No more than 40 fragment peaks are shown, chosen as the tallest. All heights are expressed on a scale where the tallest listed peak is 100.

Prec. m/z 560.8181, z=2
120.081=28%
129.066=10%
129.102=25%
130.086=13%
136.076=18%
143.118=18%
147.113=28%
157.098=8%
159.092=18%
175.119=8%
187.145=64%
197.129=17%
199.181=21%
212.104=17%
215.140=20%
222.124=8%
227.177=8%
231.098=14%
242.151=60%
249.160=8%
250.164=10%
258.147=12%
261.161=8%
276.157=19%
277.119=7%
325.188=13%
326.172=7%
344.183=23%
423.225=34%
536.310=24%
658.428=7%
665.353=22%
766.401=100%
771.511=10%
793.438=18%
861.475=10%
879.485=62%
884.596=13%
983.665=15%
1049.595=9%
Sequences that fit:
- AGLLTELFEK - 50%
- AGLLTEIFEK - 50%
Measured neutral mass: 1119.622 Da
Assignments for the leading candidate: F immonium 120.081; b_2 129.066; y_1-H2O 129.102; y_1-NH3 130.086; y_1 147.113; int. LT-CO 187.145; int. LT-H2O 197.129; int. LL-CO 199.181; int. LT 215.140; int. LL 227.177; int. TE 231.098; b_3 242.151; y_2-H2O 258.147; int. LF 261.161; y_2 276.157; int. FE 277.119; int. LTE-H2O 326.172; int. LTE 344.183; y_3 423.225; y_4 536.310; y_5 665.353; y_6 766.401; y_7-H2O 861.475; y_7 879.485; y_9 1049.595

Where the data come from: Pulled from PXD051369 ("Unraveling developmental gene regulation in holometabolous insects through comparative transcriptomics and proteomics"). The material is from Bombyx mori. Conditions of this sample: material: whole animal; time: pupa, day 3 post-pupation; stage: pupa. Digestion of the proteins employed trypsin. How were the spectra acquired? On Orbitrap Exploris 480, using HCD.